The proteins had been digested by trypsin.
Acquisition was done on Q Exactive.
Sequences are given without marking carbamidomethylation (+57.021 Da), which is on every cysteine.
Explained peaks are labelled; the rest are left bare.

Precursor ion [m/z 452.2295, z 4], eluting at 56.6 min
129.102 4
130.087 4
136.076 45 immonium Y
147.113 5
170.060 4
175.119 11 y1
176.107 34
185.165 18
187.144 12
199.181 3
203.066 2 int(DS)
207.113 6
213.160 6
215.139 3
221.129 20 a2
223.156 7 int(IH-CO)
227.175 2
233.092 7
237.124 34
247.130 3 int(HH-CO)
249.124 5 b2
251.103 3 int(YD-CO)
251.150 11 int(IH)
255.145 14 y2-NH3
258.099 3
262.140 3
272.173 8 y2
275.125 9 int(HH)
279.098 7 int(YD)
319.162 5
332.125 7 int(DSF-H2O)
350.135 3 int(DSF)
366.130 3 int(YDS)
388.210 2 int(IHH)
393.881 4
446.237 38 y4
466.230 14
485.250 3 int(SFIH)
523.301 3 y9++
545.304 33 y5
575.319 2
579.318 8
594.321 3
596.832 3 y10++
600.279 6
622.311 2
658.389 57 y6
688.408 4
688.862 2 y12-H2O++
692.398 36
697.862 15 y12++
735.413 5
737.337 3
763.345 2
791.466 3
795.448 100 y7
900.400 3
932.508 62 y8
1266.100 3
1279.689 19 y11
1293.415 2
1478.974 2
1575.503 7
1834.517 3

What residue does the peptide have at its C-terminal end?
R = arginine.

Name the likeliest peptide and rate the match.
FTYDSFIHHLVSSPR, 99%
Probable co-eluting peptide: LVLIFGDK, charge 2, m/z 452.78; its peaks: y1 147.11 | b2 213.16 | y2 262.14 | y3 319.16 | y4 466.23 | y5 579.32 | y6 692.40 | y7 791.47